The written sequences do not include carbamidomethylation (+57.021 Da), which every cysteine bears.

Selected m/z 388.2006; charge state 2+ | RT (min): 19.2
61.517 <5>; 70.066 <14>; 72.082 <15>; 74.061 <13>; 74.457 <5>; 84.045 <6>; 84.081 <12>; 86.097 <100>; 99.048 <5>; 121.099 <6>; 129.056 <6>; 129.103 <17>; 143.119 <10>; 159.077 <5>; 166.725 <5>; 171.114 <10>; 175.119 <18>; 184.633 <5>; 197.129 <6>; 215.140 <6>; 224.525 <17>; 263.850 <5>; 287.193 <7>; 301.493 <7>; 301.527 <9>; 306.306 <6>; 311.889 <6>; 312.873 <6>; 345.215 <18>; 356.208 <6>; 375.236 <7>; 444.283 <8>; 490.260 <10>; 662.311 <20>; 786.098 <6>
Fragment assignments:
ion	m/z
immonium V	72.08
immonium T	74.06
immonium L/I	86.10
a2	143.12
b2	171.11
y1	175.12
y3	375.24
y4	490.26
y6	662.31
Best hit: LGDDVTR
Estimated probability: 98%
Mods: none; Matched intensity: 50%; Cleavages seen: 5 of 6; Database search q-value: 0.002; Observed mass: 774.387 Da

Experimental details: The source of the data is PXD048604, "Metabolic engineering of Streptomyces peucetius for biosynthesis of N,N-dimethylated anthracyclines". Organism: Streptomyces peucetius subsp. caesius. Enzyme used for proteolysis: trypsin. Instrument used: Q Exactive HF. Fragmentation used: HCD.